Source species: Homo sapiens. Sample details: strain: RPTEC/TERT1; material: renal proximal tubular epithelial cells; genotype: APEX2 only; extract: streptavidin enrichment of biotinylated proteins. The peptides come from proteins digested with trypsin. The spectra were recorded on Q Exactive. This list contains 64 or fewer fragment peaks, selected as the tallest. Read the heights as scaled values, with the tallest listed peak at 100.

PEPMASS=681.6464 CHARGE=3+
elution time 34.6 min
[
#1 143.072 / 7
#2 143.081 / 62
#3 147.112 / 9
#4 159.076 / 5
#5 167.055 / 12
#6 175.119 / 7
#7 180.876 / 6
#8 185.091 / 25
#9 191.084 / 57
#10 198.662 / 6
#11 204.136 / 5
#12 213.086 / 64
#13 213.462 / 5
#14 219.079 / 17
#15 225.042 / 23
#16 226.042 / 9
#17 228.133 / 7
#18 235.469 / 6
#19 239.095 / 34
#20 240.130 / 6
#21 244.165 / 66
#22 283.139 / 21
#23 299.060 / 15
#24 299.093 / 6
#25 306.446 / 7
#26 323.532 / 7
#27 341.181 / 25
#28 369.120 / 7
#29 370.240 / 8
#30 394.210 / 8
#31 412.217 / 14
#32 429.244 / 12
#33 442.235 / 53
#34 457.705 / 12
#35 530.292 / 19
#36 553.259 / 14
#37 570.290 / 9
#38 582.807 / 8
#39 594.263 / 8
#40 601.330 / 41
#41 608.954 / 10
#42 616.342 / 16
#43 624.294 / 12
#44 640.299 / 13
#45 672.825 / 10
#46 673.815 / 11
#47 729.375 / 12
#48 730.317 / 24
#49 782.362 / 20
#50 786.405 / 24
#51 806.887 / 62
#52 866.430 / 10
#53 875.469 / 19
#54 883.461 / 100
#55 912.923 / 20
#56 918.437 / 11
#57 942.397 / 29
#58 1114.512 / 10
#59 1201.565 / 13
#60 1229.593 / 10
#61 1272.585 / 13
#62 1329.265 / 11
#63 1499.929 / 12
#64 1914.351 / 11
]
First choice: SMPDPDKASAC[+57.0215]PGQATGQPK
Est. probability: 99%
Mods: carbamidomethylation on C11
From protein: Rho GTPase-activating protein 29 (ARHGAP29, Q52LW3)
Location: 1205-1224
Organism: Homo sapiens
Precursor neutral mass: 2041.917 Da
Residues whose order the peaks leave open: S1-M2, P3-D4, P5-K7, A10-C11, G17-Q18
Interpreted peaks:
[
#1 143.072 / 7 = ?
#2 143.081 / 62 = ?
#3 147.112 / 9 = y1
#4 159.076 / 5 = int AS
#5 167.055 / 12 = ?
#6 175.119 / 7 = ?
#7 180.876 / 6 = ?
#8 185.091 / 25 = int PD-CO
#9 191.084 / 57 = a2
#10 198.662 / 6 = ?
#11 204.136 / 5 = ?
#12 213.086 / 64 = int PD
#13 213.462 / 5 = ?
#14 219.079 / 17 = b2
#15 225.042 / 23 = ?
#16 226.042 / 9 = ?
#17 228.133 / 7 = ?
#18 235.469 / 6 = ?
#19 239.095 / 34 = ?
#20 240.130 / 6 = ?
#21 244.165 / 66 = y2
#22 283.139 / 21 = int PGQ
#23 299.060 / 15 = ?
#24 299.093 / 6 = ?
#25 306.446 / 7 = ?
#26 323.532 / 7 = ?
#27 341.181 / 25 = int PDK
#28 369.120 / 7 = ?
#29 370.240 / 8 = ?
#30 394.210 / 8 = ?
#31 412.217 / 14 = y4-NH3
#32 429.244 / 12 = y4
#33 442.235 / 53 = y9²⁺
#34 457.705 / 12 = ?
#35 530.292 / 19 = y5
#36 553.259 / 14 = int PDPDK
#37 570.290 / 9 = int PDKASA
#38 582.807 / 8 = ?
#39 594.263 / 8 = ?
#40 601.330 / 41 = y6
#41 608.954 / 10 = y18³⁺
#42 616.342 / 16 = ?
#43 624.294 / 12 = int PDPDKA
#44 640.299 / 13 = ?
#45 672.825 / 10 = ?
#46 673.815 / 11 = ?
#47 729.375 / 12 = y7
#48 730.317 / 24 = ?
#49 782.362 / 20 = ?
#50 786.405 / 24 = y8
#51 806.887 / 62 = y16²⁺
#52 866.430 / 10 = y9-NH3
#53 875.469 / 19 = ?
#54 883.461 / 100 = y9
#55 912.923 / 20 = y18²⁺
#56 918.437 / 11 = ?
#57 942.397 / 29 = ?
#58 1114.512 / 10 = y11
#59 1201.565 / 13 = y12
#60 1229.593 / 10 = ?
#61 1272.585 / 13 = y13
#62 1329.265 / 11 = ?
#63 1499.929 / 12 = ?
#64 1914.351 / 11 = ?
]